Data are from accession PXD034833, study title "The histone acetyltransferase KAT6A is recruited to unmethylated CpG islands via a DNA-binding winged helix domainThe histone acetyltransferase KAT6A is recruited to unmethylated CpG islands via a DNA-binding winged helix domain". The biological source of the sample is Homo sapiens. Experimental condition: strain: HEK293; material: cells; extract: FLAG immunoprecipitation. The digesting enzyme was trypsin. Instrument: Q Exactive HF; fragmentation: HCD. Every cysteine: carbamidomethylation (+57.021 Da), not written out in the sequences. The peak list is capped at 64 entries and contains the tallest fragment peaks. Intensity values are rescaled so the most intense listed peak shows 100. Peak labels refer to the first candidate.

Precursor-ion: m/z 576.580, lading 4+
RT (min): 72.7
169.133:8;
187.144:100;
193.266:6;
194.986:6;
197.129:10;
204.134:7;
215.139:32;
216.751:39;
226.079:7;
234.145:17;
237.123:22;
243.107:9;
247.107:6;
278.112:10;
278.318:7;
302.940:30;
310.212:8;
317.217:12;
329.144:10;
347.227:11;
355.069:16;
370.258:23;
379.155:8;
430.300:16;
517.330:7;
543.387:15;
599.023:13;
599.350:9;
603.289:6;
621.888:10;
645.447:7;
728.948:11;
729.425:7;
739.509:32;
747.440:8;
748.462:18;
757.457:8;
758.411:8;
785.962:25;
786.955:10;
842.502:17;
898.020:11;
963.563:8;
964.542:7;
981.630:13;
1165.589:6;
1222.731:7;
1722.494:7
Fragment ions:
mz,ion
187.14,a2
197.13,b2-H2O
215.14,b2
234.15,y2
329.14,internal NDV
347.23,y3
517.33,y5
603.29,b5-NH3
621.89,y11++
728.95,y13++
785.96,y14++
842.50,y15++
898.02,y16-NH3++
963.56,y17++
Likeliest peptide: LTYNQINDVIKEINKAVISK (90%)
Modified residues: none
Molecular formula: C103H175N27O32
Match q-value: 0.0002
From protein: SKA complex subunit 1 (SKA1, Q96BD8)
Location: 156-175
Organism: Homo sapiens
Neutral mass: 2302.291 Da
Stretches of unproven order: L1-T2, N4-Q5, D8-V9, I10-K15, A16-V17, S19-K20